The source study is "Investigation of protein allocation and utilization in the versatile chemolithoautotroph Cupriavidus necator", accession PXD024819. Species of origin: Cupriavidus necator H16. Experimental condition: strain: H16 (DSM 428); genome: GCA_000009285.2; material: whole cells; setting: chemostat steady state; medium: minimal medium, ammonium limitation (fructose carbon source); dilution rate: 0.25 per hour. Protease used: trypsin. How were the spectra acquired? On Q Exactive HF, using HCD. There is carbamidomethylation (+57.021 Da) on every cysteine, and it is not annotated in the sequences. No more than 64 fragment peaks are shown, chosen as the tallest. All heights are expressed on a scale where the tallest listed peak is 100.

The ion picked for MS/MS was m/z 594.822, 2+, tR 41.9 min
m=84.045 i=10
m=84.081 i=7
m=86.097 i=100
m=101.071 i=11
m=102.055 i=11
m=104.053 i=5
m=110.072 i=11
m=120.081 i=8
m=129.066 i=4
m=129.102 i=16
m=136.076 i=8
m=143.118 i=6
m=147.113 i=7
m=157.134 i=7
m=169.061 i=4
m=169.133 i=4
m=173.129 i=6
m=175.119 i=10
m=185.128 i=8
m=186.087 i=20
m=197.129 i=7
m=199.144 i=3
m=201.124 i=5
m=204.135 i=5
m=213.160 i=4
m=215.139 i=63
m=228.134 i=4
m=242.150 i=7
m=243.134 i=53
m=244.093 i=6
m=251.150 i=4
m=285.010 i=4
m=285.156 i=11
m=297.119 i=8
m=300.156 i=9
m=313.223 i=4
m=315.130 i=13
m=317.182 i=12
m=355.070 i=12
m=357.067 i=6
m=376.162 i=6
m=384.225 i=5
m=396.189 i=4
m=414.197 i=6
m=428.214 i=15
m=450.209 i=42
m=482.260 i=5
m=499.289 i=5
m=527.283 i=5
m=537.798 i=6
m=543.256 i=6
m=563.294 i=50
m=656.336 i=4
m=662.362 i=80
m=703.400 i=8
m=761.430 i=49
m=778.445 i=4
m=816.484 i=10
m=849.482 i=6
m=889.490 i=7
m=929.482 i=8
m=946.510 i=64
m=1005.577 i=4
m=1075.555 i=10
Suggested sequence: LEGQVVLGW(+31.99)R [90%]
Modified residues: dioxidation on W9
Explained intensity: 75%
Backbone bonds with an ion: 8 of 9
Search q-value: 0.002
Organism: Cupriavidus necator
Neutral mass: 1187.629 Da
Peak assignments:
immonium L/I	86.097
y5	662.362
y8	946.510
a2	215.139
b2	243.134
y4	563.294
y6	761.430
y3	450.209
internal GQ	186.087
b4	428.214
internal EGQ	315.130
immonium E	102.055
internal GQV	285.156
immonium Q	101.071
y9	1075.555
immonium E-18	84.045
y1	175.119
b3	300.156
internal EGQ-18	297.119
y8-17	929.482
y7	889.490
y2-17	376.162
internal EGQV	414.197
b5	527.283
a5	499.289
internal GQVV	384.225
internal QV	228.134
internal VL	213.160
b8-18	778.445
internal VV	199.144